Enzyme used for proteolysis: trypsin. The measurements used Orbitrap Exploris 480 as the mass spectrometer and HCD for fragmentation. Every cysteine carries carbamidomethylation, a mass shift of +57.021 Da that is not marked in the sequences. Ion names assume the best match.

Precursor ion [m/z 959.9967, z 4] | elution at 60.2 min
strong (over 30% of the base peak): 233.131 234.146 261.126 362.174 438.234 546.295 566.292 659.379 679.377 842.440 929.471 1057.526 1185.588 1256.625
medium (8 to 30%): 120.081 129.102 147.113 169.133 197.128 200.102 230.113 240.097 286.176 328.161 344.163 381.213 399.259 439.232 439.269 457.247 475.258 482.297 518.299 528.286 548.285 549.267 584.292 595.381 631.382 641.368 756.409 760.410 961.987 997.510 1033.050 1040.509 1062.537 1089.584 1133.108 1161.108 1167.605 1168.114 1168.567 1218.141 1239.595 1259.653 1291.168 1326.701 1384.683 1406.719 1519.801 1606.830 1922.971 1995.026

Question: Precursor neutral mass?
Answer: Neutral mass: 3835.958 Da; formula: (m/z − 1.00728) × 4.

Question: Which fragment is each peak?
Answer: y1 +K = 147.113; y2 +S = 234.146; y3 +F = 381.213; y4 +G = 438.234; y5 +Q = 566.292; y6 +L = 679.377; y7 +Y = 842.440; y8 +S = 929.471; y9 +Q = 1057.526; y10 +Q = 1185.588; y11 +A = 1256.625; y12 +Q = 1384.683; b2 +M[+15.9949]I = 261.126; b3 +T = 362.174; b4 +L = 475.258; b5 +A = 546.295; b6 +I = 659.379; b18²⁺ = 1033.050; b19²⁺ +L = 1089.584; b20²⁺ +S = 1133.108; b23²⁺ +STQ = 1291.168; b24²⁺ +A = 1326.701; y1-H2O = 129.102; y5-H2O = 548.285; y5-NH3 = 549.267; y9-NH3 = 1040.509; y10-NH3 = 1168.567; y10-H2O²⁺ = 584.292; y11-NH3 = 1239.595; b2-CH4SO = 197.128; b3-H2O = 344.163; b4-H2O = 457.247; b5-CH4SO = 482.297; b5-H2O = 528.286; b6-CH4SO = 595.381; b6-H2O = 641.368; b21-NH3²⁺ = 1168.114; b22-H2O²⁺ = 1218.141; a2 = 233.131; a5 = 518.299; a6 = 631.382; internal QA = 200.102; internal TQ = 230.113; internal TLA = 286.176; internal QAQ = 328.161; internal ITLA = 399.259; F immonium = 120.081

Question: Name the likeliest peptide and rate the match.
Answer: M[+15.9949]ITLAIPVNKPGRFESFFLSSTQAQQSYLQGFSK [99%]

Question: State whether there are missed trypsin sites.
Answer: 1 missed, following R13.

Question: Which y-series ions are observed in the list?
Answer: y1, y2, y3, y4, y5, y6, y7, y8, y9, y10, y11 and y12.